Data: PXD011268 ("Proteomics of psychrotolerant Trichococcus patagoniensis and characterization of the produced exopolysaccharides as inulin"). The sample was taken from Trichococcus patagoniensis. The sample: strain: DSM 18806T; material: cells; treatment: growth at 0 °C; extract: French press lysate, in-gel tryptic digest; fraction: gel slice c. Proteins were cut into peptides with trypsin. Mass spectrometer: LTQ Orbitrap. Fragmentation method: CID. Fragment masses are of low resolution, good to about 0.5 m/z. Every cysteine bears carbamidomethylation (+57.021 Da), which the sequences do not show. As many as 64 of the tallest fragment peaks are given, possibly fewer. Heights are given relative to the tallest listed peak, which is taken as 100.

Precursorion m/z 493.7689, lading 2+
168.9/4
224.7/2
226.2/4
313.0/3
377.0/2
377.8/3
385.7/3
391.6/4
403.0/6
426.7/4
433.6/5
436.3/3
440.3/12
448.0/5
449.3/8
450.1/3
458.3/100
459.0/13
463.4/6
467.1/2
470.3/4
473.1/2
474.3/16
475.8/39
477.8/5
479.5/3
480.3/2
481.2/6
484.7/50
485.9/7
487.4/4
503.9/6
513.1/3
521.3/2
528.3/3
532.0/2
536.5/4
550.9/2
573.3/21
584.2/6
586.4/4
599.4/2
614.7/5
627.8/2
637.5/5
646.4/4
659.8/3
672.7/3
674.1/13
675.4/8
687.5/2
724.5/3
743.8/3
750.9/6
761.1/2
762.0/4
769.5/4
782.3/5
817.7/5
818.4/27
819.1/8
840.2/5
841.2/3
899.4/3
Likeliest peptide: APGSTVAGQAK
Confidence in the match: 0.99
Alternatives: none in contention
PTMs: none
Monoisotopic mass: 985.5193 Da
Error: +4.0 ppm
Share of listed intensity explained: 51%
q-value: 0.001
Taxon: Trichococcus patagoniensis
Neutral mass: 985.523 Da
Annotation:
168.9/4 (b(2))
224.7/2 (?)
226.2/4 (b(3))
313.0/3 (b(4))
377.0/2 (?)
377.8/3 (?)
385.7/3 (?)
391.6/4 (?)
403.0/6 (y(4))
426.7/4 (?)
433.6/5 (?)
436.3/3 (?)
440.3/12 (?)
448.0/5 (?)
449.3/8 (?)
450.1/3 (?)
458.3/100 (y(10)^2)
459.0/13 (?)
463.4/6 (?)
467.1/2 (?)
470.3/4 (?)
473.1/2 (?)
474.3/16 (y(5))
475.8/39 (?)
477.8/5 (?)
479.5/3 (?)
480.3/2 (?)
481.2/6 (?)
484.7/50 (p-18^2)
485.9/7 (?)
487.4/4 (?)
503.9/6 (?)
513.1/3 (b(6))
521.3/2 (?)
528.3/3 (?)
532.0/2 (?)
536.5/4 (?)
550.9/2 (?)
573.3/21 (y(6))
584.2/6 (b(7))
586.4/4 (?)
599.4/2 (?)
614.7/5 (?)
627.8/2 (?)
637.5/5 (?)
646.4/4 (?)
659.8/3 (?)
672.7/3 (?)
674.1/13 (y(7))
675.4/8 (?)
687.5/2 (?)
724.5/3 (?)
743.8/3 (?)
750.9/6 (?)
761.1/2 (?)
762.0/4 (?)
769.5/4 (b(9))
782.3/5 (?)
817.7/5 (?)
818.4/27 (y(9))
819.1/8 (?)
840.2/5 (b(10))
841.2/3 (b(10) 13C)
899.4/3 (?)